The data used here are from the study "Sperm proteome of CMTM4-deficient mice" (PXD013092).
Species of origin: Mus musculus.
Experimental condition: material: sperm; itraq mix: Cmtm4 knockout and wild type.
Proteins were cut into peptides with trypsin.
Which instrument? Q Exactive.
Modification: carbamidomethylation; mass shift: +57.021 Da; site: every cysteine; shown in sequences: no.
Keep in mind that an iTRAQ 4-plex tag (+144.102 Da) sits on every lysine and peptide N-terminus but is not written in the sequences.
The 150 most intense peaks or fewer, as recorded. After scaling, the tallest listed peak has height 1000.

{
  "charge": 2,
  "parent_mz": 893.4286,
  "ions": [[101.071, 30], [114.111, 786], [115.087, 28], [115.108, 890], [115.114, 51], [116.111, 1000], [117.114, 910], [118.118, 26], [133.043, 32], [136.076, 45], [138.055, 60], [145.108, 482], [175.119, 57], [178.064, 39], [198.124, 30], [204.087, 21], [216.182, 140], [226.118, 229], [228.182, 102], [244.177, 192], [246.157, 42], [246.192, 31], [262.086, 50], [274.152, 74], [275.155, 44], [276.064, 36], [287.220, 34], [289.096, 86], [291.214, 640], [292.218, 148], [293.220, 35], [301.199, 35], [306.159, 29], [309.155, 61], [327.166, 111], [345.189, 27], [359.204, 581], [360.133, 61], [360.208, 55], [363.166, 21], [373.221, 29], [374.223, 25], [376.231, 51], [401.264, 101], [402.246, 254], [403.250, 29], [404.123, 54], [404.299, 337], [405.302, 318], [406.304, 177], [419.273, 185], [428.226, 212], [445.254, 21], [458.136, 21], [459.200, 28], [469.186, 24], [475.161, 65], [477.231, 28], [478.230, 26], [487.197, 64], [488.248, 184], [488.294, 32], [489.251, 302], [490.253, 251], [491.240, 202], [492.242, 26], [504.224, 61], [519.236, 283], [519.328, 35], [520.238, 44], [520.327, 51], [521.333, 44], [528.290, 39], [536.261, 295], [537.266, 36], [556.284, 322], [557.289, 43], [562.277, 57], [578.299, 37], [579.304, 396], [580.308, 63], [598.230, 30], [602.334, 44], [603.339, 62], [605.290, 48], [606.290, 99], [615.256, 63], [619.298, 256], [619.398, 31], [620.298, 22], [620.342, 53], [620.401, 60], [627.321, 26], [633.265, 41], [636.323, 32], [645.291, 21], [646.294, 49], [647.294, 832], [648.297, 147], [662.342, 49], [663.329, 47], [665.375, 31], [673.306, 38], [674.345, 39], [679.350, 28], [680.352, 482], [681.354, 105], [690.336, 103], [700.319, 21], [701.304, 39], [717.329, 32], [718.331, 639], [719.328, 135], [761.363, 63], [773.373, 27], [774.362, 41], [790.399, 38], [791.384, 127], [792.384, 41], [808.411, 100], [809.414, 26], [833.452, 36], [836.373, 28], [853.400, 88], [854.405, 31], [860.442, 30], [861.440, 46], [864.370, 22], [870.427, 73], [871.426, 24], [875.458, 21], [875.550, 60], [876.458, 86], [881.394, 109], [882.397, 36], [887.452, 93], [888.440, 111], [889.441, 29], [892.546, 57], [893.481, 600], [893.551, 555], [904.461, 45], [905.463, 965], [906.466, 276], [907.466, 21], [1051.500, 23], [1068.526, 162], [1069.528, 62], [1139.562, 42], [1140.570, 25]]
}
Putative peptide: VDCQAYPQTCQK (99%)
Formula: C69[13C]6H120N20[15N]2O24S2 | Precursor mass error: -0.2 ppm | Species: Mus musculus | Observed mass: 1784.843 Da | Residues whose order the peaks leave open: none
Interpreted peaks: 116.111 [tag reporter]; 905.463 [y6]; 117.114 [tag reporter]; 115.108 [tag reporter]; 647.294 [b4]; 114.111 [tag reporter]; 291.214 [y1]; 718.331 [b5]; 359.204 [b2]; 680.352 [y4]; 145.108 [intact tag]; 579.304 [y3]; 519.236 [b3]; 906.466 [y6 13C]; 619.298 [a4]; 402.246 [y2-17]; 226.118 [int. PQ]; 491.240 [a3]; 244.177 [b1]; 419.273 [y2]; 1068.526 [y7]; 292.218 [y1 13C]; 648.297 [b4 13C]; 216.182 [a1]; 719.328 [b5 13C]; 791.384 [y5-17]; 888.440 [y6-17]; 327.166 [int. PQT]; 881.394 [b6]; 681.354 [y4 13C]; 690.336 [a5]; 401.264 [y2-18]; 808.411 [y5]; 887.452 [y6-18]; 853.400 [a6]; 289.096 [int. CQ]; 475.161 [int. DCQA]; 487.197 [int. PQTC]; 615.256 [int. PQTCQ]; 580.308 [y3 13C]; 1069.528 [y7 13C]; 360.133 [int. CQA]; 309.155 [int. PQT-18]; 562.277 [y3-17]; 360.208 [b2 13C]; 404.123 [int. DCQ]; 115.114 [tag reporter]; 262.086 [int. TC]; 662.342 [y4-18]; 663.329 [y4-17]; 136.076 [imm. Y]; 520.238 [b3 13C]; 1139.562 [y8]; 792.384 [y5-17 13C]; 701.304 [b5-17]; 790.399 [y5-18]; 276.064 [int. DC]; 882.397 [b6 13C]; 293.220 [y1 13C2]; 133.043 [imm. C(cam)]; 854.405 [a6 13C]; 198.124 [int. PQ-28]; 101.071 [imm. Q]; 403.250 [y2-17 13C]; 889.441 [y6-17 13C]; 492.242 [a3 13C]; 118.118 [tag reporter 13C]; 809.414 [y5 13C]; 1140.570 [y8 13C]; 1051.500 [y7-17]; 620.298 [a4 13C]; 864.370 [b6-17]; 907.466 [y6 13C2]; 700.319 [b5-18]; 363.166 [int. QAY]